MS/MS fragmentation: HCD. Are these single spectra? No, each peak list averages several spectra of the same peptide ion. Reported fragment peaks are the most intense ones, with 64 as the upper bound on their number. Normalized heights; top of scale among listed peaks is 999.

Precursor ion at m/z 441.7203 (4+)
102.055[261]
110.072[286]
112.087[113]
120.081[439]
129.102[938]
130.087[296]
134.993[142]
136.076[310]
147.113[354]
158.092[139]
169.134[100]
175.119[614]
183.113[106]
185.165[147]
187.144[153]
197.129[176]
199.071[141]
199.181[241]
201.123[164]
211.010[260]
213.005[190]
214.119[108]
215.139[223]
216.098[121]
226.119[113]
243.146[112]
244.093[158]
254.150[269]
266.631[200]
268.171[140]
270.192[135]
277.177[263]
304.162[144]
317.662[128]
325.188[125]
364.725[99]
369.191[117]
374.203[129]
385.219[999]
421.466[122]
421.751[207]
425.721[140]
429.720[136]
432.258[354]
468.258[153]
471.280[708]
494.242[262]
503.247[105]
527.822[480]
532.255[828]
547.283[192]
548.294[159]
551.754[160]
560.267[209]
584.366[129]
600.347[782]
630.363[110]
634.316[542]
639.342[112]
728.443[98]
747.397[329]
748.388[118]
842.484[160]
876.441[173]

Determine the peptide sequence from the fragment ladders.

The precursor at m/z 441.7203 with charge 4+ has a neutral mass of 1762.852 Da.

y-ion ladder, read starting at the C-terminus, from H2O plus a proton (19.018):
y1 175.119: +156.101 = R
y2 304.162: +129.043 = E
y3 432.258: +128.096 = K
y4 547.283: +115.025 = D
y5 634.316: +87.033 = S
y6 747.397: +113.081 = L/I
y7 876.441: +129.044 = E
The whole peptide (MH+) lies 887.42 above the last y ion, matching residues not identified by this step

Reading the b ions from the N-terminus, with a proton (1.007) as the start:
b2 270.192: +269.185 = a gap consistent with L/I + R
b3 385.219: +115.027 = D
b4 532.255: +147.036 = M(+15.99)

The complement of y 876.441 lies 356.17 from b 532.255: residues not identified by this step

Putting the steps together: {269.185}DM[Oxidation]{356.17}ELSDKER. This is not a full sequence. Leu and Ile weigh the same, so both are written L.

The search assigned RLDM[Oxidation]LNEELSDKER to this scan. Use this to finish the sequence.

RL accounts for the 269.185 gap (calc. 269.185).
LNE accounts for the 356.17 gap (calc. 356.170).
Calculated mass 1762.852 Da; observed 1762.852 Da.

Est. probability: 99%
Ion assignments:
* 102.055 = imm. E
* 112.087 = imm. R-NH3
* 158.092 = y1-NH3
* 175.119 = y1
* 266.631 = b4²⁺
* 270.192 = b2
* 304.162 = y2
* 317.662 = y5²⁺
* 374.203 = y6²⁺
* 385.219 = b3
* 425.721 = precursor-CH4SO⁴⁺
* 429.720 = y7-H2O²⁺
* 432.258 = y3
* 468.258 = b4-CH4SO
* 494.242 = y8-H2O²⁺
* 503.247 = y8²⁺
* 532.255 = b4
* 547.283 = y4
* 551.754 = y9-NH3²⁺
* 560.267 = y9²⁺
* 634.316 = y5
* 747.397 = y6
* 748.388 = y6 M+1
* 876.441 = y7